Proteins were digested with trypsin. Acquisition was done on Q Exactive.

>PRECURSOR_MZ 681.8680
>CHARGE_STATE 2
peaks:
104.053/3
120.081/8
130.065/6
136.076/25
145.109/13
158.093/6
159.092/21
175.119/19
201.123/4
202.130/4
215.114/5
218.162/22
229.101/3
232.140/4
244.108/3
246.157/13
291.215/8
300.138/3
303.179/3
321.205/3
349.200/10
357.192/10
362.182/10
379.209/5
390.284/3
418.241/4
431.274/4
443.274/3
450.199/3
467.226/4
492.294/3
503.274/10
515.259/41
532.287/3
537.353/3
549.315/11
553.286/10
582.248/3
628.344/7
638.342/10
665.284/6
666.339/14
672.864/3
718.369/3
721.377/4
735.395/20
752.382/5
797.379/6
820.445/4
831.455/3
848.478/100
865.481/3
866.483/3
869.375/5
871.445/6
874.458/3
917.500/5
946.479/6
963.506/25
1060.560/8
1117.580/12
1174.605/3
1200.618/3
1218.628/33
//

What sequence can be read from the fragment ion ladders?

The precursor ion (m/z 681.8680, charge 2+) has a neutral mass of 1361.721 Da.

y-ion series, C-terminus onward, starting at 19.018 (water plus a proton):
y1 175.119: +156.101 = R
y2 232.140: +57.021 = G
y3 379.209: +147.069 = F
y4 492.294: +113.085 = L/I
y5 549.315: +57.021 = G
y6 735.395: +186.080 = W
y7 848.478: +113.083 = L/I
y8 963.506: +115.028 = perhaps D
y9 1060.560: +97.054 = P
y10 1117.580: +57.020 = G
Between the last y ion and the whole peptide (MH+): 245.15 = T with the terminal +144.10

Beginning at a proton (1.007), read the b ions from the N-terminus:
b1 246.157: +245.150 = T with the terminal +144.10
b2 303.179: +57.022 = G
b4 515.259: +212.080 = tentatively D + P, order unknown
b5 628.344: +113.085 = L/I
b7 871.445: +243.101 = tentatively D + Q, or E + N, or G + W, order unknown

Combined: [iTRAQ4plex]-TGP<gap 115.028>LWGLFGR. These steps give only the mass of each gap. Each L may be isoleucine.

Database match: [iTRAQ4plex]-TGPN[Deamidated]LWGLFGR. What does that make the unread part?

N[Deamidated] accounts for the 115.028 gap (calc. 115.027).
Calculated mass 1361.721 Da; observed 1361.721 Da.

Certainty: 0.99
Peak annotations: 175.119 [y1 +R], 232.140 [y2 +G], 379.209 [y3 +F], 492.294 [y4 +L], 549.315 [y5 +G], 735.395 [y6 +W], 848.478 [y7 +L], 963.506 [y8 +N[Deamidated]], 1060.560 [y9 +P], 1117.580 [y10 +G], 246.157 [b1 +[iTRAQ4plex]-T], 303.179 [b2 +G], 515.259 [b4 +PN[Deamidated]], 628.344 [b5 +L], 871.445 [b7 +WG], 158.093 [y1-NH3], 215.114 [y2-NH3], 362.182 [y3-NH3], 532.287 [y5-NH3], 718.369 [y6-NH3], 831.455 [y7-NH3], 946.479 [y8-NH3], 218.162 [a1], 672.864 [precursor-H2O++], 244.108 [int(WG)], 357.192 [int(LWG)], 120.081 [imm F], 159.092 [imm W], 145.109 [cleaved tag]